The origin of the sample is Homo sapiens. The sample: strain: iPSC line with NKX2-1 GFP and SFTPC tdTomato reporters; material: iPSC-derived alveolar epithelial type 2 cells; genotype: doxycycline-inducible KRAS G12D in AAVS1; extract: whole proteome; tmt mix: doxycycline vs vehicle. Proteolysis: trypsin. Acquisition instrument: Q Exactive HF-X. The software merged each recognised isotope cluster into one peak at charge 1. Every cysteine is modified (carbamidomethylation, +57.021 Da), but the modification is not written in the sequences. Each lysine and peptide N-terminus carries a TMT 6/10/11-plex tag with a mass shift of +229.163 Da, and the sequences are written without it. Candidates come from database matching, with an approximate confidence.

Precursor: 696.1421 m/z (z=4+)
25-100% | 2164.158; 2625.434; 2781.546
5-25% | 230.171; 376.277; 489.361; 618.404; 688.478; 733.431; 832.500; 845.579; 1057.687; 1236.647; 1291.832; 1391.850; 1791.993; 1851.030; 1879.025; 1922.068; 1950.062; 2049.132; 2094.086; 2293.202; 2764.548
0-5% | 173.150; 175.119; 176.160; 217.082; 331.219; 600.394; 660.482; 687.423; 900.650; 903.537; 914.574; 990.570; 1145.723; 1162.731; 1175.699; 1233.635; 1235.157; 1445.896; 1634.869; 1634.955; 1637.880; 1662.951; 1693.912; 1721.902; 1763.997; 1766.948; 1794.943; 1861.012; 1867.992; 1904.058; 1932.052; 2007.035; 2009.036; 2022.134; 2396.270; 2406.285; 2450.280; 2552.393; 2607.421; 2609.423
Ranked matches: {"TKPESSKGCESAVDELK": "99%"}
Mods: only the fixed ones
Mass error: -0.3 ppm
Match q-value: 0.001
Source protein: Shootin-1 (SHTN1, A0MZ66)
Residues: 434-450
Species: Homo sapiens
Precursor neutral mass: 2780.539 Da
Residues the ladder does not order: P3-E4, G8-C9
Fragment matches: 376.277 -> y1 +K | 489.361 -> y2 +L | 618.404 -> y3 +E | 733.431 -> y4 +D | 832.500 -> y5 +V | 903.537 -> y6 +A | 990.570 -> y7 +S | 1693.912 -> y11 | 1867.992 -> y13 +SS | 2094.086 -> y15 +PE | 331.219 -> b1 +T | 688.478 -> b2 +K | 914.574 -> b4 +PE | 1445.896 -> b7 +SSK | 1662.951 -> b9 +GC | 1791.993 -> b10 +E | 1879.025 -> b11 +S | 1950.062 -> b12 +A | 2049.132 -> b13 +V | 2164.158 -> b14 +D | 2293.202 -> b15 +E | 2406.285 -> b16 +L | 600.394 -> y3-H2O | 1861.012 -> b11-H2O | 1932.052 -> b12-H2O | 660.482 -> a2 | 1634.955 -> a9 | 1763.997 -> a10 | 1851.030 -> a11 | 1922.068 -> a12 | 2781.546 -> precursor | 230.171 -> tag ion